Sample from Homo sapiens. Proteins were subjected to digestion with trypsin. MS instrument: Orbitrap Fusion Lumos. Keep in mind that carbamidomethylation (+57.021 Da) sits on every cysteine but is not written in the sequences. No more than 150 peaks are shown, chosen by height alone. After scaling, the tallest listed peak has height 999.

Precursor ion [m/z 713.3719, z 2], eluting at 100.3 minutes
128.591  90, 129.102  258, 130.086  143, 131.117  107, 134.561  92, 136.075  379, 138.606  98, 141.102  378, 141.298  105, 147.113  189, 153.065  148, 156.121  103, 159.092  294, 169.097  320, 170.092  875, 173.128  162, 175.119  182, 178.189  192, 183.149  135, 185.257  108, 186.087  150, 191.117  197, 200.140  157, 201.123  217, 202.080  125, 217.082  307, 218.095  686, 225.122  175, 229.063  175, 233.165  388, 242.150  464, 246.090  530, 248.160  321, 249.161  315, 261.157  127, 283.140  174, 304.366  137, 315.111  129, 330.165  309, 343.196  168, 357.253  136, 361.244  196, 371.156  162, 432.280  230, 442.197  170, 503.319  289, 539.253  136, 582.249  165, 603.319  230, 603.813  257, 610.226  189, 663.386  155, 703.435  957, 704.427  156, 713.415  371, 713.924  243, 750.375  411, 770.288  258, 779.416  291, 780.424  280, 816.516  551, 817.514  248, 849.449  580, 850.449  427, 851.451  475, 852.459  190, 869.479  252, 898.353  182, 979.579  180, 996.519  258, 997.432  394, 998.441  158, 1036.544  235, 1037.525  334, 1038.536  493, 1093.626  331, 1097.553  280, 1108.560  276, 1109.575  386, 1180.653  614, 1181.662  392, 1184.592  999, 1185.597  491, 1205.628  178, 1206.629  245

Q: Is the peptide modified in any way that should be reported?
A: Modifications to report: none.

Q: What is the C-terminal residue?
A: Lysine, i.e. K.

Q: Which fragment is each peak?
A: 129.102 = y1-18, 130.086 = y1-17, 136.075 = Y immonium, 147.113 = y1, 218.095 = a2, 229.063 = b2-17, 246.090 = b2, 248.160 = y2, 315.111 = b3-18, 343.196 = int SLAA, 361.244 = y3, 432.280 = y4, 503.319 = y5, 610.226 = b5, 703.435 = y7, 816.516 = y8, 817.514 = y8+i, 979.579 = y9, 1093.626 = y10, 1180.653 = y11, 1181.662 = y11+i

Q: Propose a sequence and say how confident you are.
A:
1. NMSNYLSLAAITK | 99%

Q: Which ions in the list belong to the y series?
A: y1, y2, y3, y4, y5, y7, y8, y9, y10 and y11.

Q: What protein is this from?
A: Ventricular zone-expressed PH domain-containing protein homolog 1 (VEPH1, Q14D04), residues 147 to 159.